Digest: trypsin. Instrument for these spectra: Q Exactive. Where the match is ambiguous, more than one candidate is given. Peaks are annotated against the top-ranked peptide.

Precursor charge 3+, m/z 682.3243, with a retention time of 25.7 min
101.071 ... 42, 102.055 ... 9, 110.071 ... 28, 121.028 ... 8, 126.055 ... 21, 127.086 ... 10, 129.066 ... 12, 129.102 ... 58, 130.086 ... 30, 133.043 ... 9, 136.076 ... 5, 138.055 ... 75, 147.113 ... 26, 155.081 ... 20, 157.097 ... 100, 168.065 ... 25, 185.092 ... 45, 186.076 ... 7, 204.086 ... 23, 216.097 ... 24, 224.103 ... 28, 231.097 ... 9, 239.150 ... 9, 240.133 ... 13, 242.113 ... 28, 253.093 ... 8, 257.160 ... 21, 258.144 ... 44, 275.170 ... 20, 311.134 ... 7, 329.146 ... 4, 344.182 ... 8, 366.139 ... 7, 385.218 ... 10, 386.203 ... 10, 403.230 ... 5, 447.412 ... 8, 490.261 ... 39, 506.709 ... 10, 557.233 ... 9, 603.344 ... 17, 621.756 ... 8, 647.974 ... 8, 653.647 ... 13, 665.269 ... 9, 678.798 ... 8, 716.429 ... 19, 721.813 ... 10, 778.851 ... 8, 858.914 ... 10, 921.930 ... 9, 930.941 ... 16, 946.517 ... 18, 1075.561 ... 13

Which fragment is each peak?
147.11 (y(1)+); 275.17 (y(2)+); 403.23 (y(3)+); 490.26 (y(4)+); 603.34 (y(5)+); 716.43 (y(6)+); 946.52 (y(8)+); 1075.56 (y(9)+); 858.91 (y(14)++); 930.94 (y(16)++); 185.09 (b(2)+); 242.11 (b(3)+); 329.15 (b(4)+); 665.27 (b(12)++); 721.81 (b(13)++); 129.10 (y(1)-H2O+); 130.09 (y(1)-NH3+); 257.16 (y(2)-H2O+); 258.14 (y(2)-NH3+); 385.22 (y(3)-H2O+); 386.20 (y(3)-NH3+); 921.93 (y(16)-H2O++); 224.10 (b(3)-H2O+); 311.13 (b(4)-H2O+); 157.10 (a(2)+); 127.09 (PG-CO internal); 155.08 (PG internal); 216.10 (SQ internal); 231.10 (ET internal); 253.09 (DH internal); 344.18 (TEL internal); 101.07 (imm. Q); 102.06 (imm. E); 110.07 (imm. H); 133.04 (imm. C(cam))

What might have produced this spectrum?
- SPGSTC[+57.0215]KDHETELLSQQK, confident